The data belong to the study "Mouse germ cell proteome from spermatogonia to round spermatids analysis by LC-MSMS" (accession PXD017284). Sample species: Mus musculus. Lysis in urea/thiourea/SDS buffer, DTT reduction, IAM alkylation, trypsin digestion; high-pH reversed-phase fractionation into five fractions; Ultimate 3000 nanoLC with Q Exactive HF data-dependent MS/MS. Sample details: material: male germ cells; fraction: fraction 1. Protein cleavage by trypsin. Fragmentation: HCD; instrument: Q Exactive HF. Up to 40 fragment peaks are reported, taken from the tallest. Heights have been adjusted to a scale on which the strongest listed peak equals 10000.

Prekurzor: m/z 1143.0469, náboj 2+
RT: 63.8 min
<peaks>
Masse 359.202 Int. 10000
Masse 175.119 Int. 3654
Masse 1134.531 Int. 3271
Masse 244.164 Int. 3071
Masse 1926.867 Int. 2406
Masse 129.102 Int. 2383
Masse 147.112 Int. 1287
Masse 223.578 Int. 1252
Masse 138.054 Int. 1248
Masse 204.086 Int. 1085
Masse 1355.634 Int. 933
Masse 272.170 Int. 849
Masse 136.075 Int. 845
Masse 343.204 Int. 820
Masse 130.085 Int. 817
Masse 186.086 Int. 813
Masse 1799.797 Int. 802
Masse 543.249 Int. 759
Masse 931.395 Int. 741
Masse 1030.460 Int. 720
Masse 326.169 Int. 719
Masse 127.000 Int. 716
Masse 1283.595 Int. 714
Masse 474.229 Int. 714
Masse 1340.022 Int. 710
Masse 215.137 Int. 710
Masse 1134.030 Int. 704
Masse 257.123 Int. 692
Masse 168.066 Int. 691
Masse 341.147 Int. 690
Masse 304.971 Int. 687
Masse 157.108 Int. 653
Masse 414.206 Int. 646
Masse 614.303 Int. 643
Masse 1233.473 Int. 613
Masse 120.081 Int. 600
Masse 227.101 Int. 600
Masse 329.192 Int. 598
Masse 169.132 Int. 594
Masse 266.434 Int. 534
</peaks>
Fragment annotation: {"157.108": "y1-18", "175.119": "y1", "227.101": "int(PE)", "272.170": "y2", "359.202": "y3", "414.206": "b3", "474.229": "y4", "543.249": "b4", "931.395": "y8", "1030.460": "y9", "1134.030": "p-18(2+)", "1134.531": "p-17(2+)"}
Proposed sequence: RQEEAWVIGSVVAC(cam)PEDSPR (confidence 0.90)
Modified residues: carbamidomethylation on C14 | Formula: C97H153N29O33S | Precursor mass error: -5.0 ppm | Cleavages seen: 8 of 19 | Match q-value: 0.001 | Observed mass: 2284.079 Da | Order not shown by the fragments: R1-E3, A5-V11, A13-E16